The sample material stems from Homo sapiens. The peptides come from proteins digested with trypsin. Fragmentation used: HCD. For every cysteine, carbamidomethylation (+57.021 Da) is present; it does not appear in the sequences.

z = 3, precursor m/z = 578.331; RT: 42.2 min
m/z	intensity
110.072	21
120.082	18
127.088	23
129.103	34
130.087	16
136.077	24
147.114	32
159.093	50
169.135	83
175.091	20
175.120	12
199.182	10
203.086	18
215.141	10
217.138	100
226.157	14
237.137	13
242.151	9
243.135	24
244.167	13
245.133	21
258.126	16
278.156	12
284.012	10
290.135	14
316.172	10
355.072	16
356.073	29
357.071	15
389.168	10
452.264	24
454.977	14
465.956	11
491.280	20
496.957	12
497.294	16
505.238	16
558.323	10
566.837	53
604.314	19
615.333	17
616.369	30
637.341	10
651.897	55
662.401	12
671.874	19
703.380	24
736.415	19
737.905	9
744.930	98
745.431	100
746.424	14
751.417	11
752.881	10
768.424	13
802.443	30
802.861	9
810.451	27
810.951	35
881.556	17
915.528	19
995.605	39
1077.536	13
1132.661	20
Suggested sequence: IMWAVHNGTRPPLIK
Probability correct: 99%
Competing matches: nothing close
Modified residues: none
Monoisotopic mass: 1731.9607 Da
Matched intensity: 51%
Cleavages seen: 7 of 14
From protein: Mitogen-activated protein kinase kinase kinase 7 (MAP3K7, O43318)
Protein positions: 239-253
Neutral mass: 1731.971 Da
Stretches of unproven order: W3-A4, G8-I14
Assignments: 147.11 is y1; 881.56 is y8; 995.61 is y9; 1132.66 is y10; 566.84 is y10^2; 616.37 is y11^2; 744.93 is y13^2; 496.96 is y13^3; 810.45 is y14^2; 245.13 is b2; 129.10 is y1-H2O; 130.09 is y1-NH3; 558.32 is y10-NH3^2; 736.42 is y13-NH3^2; 217.14 is a2; 389.17 is int. MWA; 452.26 is int. TRPP; 110.07 is immonium H; 159.09 is immonium W; 497.29 is y13^3+i; 745.43 is y13^2+i; 810.95 is y14^2+i